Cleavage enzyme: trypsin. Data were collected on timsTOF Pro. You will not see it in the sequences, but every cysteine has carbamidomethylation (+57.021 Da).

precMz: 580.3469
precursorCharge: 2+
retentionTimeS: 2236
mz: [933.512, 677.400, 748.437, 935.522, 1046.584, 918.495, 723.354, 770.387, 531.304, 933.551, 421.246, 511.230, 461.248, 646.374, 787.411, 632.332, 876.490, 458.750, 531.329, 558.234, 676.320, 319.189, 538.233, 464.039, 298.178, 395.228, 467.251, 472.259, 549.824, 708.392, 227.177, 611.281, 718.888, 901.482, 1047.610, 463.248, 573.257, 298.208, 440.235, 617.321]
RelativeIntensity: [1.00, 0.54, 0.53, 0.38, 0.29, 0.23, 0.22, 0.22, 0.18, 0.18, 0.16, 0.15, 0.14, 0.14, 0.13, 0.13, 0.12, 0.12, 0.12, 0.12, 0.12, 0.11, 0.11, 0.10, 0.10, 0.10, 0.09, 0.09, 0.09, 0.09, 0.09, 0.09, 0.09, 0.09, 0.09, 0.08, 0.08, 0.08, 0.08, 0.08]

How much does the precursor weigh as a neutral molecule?
The calculation (m/z − 1.00728) × 2 returns 1158.679 Da.

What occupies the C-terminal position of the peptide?
Lysine, i.e. K.

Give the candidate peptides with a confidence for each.
LIGQAFGNVIK
Confidence: secure

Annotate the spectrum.
227.177 [b(2)], 395.228 [b(4)-17], 458.750 [y(9)-17^2+], 677.400 [y(6)], 748.437 [y(7)], 876.490 [y(8)], 933.512 [y(9)], 1046.584 [y(10)]

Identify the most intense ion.
It is y(9) at m/z 933.512: the last 9 residues (GQAFGNVIK), charge 1+.

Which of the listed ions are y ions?
y6, y7, y8, y9 and y10.

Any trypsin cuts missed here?
Zero.

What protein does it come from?
histidine kinase (ntrY, Q57D22), residues 640 to 650.